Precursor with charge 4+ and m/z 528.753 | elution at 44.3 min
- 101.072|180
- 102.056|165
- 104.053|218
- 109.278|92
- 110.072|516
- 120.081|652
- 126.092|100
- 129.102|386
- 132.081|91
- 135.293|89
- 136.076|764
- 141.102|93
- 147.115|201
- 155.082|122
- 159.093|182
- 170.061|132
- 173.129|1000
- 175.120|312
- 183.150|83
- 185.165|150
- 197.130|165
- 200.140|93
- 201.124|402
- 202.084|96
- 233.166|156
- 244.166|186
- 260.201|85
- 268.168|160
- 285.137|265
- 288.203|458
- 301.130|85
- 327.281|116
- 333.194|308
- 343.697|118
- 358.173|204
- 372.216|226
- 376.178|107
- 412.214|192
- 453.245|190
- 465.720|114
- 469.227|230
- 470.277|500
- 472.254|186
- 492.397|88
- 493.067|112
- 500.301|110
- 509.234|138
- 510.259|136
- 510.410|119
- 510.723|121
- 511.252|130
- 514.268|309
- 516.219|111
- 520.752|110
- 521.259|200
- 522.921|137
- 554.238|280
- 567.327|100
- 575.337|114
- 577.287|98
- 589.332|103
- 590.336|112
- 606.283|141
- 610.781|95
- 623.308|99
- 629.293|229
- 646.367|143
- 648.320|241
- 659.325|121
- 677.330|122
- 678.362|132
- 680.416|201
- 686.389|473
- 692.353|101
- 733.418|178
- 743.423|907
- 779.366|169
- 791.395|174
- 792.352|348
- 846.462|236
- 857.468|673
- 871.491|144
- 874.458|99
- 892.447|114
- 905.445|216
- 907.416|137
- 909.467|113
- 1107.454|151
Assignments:
y1 +R 175.120
y3 +MY 469.227
y4 +H 606.283
y5 +A 677.330
y8++ +NDN 510.723
y9 +S 1107.454
y9++ 554.238
y10++ +L 610.781
b4 577.287
b5 +A 648.320
b6 +M 779.366
b7 +L 892.447
Imm-M 104.053
Imm-H 110.072
Imm-Y 136.076
Candidates, best first:
#1 LYHYAMLLSNDNAHMYR, probability 98%
Monoisotopic mass: 2110.9717 Da
Cleavages seen: 10 of 16
Observed mass: 2110.983 Da
Order not shown by the fragments: L1-Y4, N10-N12, M15-Y16

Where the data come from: Sample from Saccharomyces cerevisiae. Conditions of this sample: material: mitochondria; genotype: wild type; method: Orbitrap Exploris 480, DDA positive mode. The protein sample was treated with trypsin for digestion. Note that fragmentation was by HCD.